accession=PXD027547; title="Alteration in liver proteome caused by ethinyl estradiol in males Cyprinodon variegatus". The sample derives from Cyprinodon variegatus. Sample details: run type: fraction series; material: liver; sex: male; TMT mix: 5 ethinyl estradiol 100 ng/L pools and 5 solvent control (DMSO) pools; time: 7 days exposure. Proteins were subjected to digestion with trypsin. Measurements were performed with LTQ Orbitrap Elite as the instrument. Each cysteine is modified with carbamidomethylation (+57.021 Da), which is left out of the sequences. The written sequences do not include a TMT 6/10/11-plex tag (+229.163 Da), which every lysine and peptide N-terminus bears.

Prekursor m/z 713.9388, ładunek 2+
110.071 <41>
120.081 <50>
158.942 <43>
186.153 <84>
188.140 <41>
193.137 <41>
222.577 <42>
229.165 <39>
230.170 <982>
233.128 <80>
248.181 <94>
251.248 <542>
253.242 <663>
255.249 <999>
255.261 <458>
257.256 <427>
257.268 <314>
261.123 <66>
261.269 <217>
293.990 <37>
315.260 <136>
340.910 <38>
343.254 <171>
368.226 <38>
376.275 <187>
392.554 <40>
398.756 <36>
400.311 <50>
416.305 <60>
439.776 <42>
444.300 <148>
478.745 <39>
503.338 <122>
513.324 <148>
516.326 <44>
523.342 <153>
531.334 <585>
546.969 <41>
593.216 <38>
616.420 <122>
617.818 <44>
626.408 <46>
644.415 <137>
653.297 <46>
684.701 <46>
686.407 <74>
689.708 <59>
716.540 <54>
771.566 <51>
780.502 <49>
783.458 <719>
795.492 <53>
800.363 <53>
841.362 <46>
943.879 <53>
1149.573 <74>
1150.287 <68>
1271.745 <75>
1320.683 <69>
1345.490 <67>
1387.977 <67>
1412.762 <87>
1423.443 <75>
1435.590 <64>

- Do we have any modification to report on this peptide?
  Nope.

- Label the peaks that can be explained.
  376.275,y1
523.342,y2
686.407,y3
783.458,y4
343.254,b1
444.300,b2
531.334,b3
644.415,b4
513.324,b3-H2O
626.408,b4-H2O
315.260,a1
416.305,a2
503.338,a3
616.420,a4
120.081,immonium F
230.170,whole tag

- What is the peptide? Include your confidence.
  1. ITSIPYFK	0.99